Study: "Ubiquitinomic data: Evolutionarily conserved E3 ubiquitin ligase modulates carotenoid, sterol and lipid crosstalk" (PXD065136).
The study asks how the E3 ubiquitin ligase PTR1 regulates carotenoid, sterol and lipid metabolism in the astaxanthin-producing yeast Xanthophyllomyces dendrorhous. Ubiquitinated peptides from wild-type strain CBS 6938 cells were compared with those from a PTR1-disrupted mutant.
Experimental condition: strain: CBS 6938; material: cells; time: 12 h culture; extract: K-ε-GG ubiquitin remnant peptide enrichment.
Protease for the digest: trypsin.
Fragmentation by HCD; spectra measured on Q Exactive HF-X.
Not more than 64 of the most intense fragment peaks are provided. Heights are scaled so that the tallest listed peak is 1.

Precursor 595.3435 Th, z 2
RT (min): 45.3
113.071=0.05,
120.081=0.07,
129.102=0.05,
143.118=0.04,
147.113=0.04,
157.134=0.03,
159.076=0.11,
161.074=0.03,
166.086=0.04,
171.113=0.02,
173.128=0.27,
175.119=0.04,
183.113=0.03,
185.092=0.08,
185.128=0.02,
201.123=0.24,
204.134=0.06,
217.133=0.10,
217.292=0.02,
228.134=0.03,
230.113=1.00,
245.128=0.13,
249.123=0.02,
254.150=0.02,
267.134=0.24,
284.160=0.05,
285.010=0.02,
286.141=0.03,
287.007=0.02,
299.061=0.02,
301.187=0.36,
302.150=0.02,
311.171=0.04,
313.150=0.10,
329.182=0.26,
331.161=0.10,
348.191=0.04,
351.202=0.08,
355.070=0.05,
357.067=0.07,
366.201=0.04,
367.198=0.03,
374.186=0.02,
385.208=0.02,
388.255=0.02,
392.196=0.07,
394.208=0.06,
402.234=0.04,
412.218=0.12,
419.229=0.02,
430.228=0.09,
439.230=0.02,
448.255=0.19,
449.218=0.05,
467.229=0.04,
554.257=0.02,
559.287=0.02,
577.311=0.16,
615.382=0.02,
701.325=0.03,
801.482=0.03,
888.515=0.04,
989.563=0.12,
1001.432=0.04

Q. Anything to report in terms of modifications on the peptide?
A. No, nothing to report.

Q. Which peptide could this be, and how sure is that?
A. TVTSSVQVAGIK (99%)

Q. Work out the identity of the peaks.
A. 173.128 a2, 201.123 b2, 989.563 y10, 284.160 b3-H2O, 129.102 y1-H2O, 147.113 y1, 888.515 y9, 801.482 y8, 183.113 b2-H2O, 615.382 y6, 388.255 y4

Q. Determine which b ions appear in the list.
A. b2.

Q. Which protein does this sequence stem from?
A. 5' nucleotidase (A0A0F7SRF0), residues 452 to 463.

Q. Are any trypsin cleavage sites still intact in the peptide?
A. Missed cleavages: none.

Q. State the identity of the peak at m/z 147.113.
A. The peak at m/z 147.113 belongs to y1, i.e. the last residue (K), charge 1+.